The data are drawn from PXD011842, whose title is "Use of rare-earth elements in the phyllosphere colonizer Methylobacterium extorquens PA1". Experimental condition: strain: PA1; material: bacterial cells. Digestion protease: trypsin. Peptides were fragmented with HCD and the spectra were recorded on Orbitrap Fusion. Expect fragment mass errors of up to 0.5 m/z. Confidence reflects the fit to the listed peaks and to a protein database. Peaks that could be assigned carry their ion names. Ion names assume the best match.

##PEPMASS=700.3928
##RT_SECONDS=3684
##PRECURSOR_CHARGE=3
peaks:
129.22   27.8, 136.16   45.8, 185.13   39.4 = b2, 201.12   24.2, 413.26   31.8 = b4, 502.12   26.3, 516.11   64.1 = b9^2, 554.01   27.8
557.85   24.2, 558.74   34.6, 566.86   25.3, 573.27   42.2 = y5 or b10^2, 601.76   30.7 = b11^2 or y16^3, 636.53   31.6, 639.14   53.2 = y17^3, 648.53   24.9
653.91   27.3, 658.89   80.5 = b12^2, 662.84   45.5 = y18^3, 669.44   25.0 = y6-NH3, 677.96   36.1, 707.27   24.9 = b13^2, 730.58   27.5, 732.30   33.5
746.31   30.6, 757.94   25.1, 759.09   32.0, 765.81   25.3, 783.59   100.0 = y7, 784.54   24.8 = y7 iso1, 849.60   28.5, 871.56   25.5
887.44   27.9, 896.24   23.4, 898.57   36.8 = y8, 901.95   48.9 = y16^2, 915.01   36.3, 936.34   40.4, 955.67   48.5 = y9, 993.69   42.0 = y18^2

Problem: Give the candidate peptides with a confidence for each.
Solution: LALDTHKDHLGDPLTILAR, 0.99